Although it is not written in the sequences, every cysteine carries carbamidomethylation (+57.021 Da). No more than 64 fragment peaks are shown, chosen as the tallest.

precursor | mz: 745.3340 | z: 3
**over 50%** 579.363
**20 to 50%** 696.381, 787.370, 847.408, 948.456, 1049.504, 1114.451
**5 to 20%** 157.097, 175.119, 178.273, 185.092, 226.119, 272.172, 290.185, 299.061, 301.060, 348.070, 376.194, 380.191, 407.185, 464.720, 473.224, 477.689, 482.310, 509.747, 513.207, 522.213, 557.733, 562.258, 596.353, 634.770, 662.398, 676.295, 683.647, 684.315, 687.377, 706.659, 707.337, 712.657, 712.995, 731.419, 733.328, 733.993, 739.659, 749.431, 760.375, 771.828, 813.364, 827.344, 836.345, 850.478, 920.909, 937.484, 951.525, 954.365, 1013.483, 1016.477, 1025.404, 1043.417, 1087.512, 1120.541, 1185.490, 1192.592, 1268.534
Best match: S[Phospho]SSSRNSVSAAATTST[Phospho]PPLPR (unlikely, 35%) / SSSSRNS[Phospho]VSAAATTST[Phospho]PPLPR (unlikely, 20%) / SS[Phospho]SSRNSVSAAATTST[Phospho]PPLPR (unlikely, 15%) / SSSS[Phospho]RNSVSAAATTST[Phospho]PPLPR (unlikely, 15%)
The peaks do not settle the modification site.
Precursor neutral mass: 2232.980 Da
Explained peaks, assuming the first:
mz,ion
175.12,y1
272.17,y2
290.19,y5^2+
473.22,b10-H3PO4^2+
477.69,b9-H2O^2+
482.31,y4
513.21,b10-H2O^2+
522.21,b10^2+
557.73,b11^2+
579.36,y5
634.77,b13-H2O^2+
662.40,y6-H3PO4
739.66,p-NH3^3+
749.43,y7-H3PO4
760.38,y6
787.37,b8-H3PO4
847.41,y7
850.48,y8-H3PO4
948.46,y8
951.53,y9-H3PO4
954.37,b9-H2O
1016.48,b11-H3PO4
1025.40,b10-H2O
1043.42,b10
1049.50,y9
1087.51,b12-H3PO4
1114.45,b11
1120.54,y10
1185.49,b12
1268.53,b13-H2O

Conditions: The study's record names Saccharomyces cerevisiae and Homo sapiens. Sample details: extract: phosphopeptides (Fe(III)-IMAC enrichment). Spectrometer: Orbitrap Fusion Lumos.